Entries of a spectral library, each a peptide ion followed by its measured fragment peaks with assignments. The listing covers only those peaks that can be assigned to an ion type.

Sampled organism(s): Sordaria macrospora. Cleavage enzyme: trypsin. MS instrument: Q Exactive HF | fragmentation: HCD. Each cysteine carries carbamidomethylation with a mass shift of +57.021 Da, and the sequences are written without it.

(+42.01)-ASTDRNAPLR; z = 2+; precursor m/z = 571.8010
86.0971; 14 imm. L/I
112.0871; 10 imm. R-NH3
114.0559; 14 b1
175.1194; 100 y1
201.0878; 13 b2
385.2542; 15 y3
456.2901; 17 y4
687.2986; 18 b6
758.3449; 43 b7
Match confidence: confident

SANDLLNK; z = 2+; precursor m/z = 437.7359
84.0815; 11 imm. K-NH3
86.0973; 22 imm. L/I
87.0560; 24 imm. N
129.1030; 18 y1-H2O
130.0869; 3 y1-NH3
131.0819; 100 a2
147.1134; 11 y1
159.0770; 36 b2
229.1191; 4 int DL
230.0776; 16 int ND
244.1289; 4 y2-NH3
261.1559; 34 y2
301.1149; 3 int AND
343.1626; 26 int NDL
374.2411; 22 y3
487.3257; 10 y4
602.3506; 8 y5
699.3690; 2 y6-NH3
716.3911; 12 y6
Match confidence: confident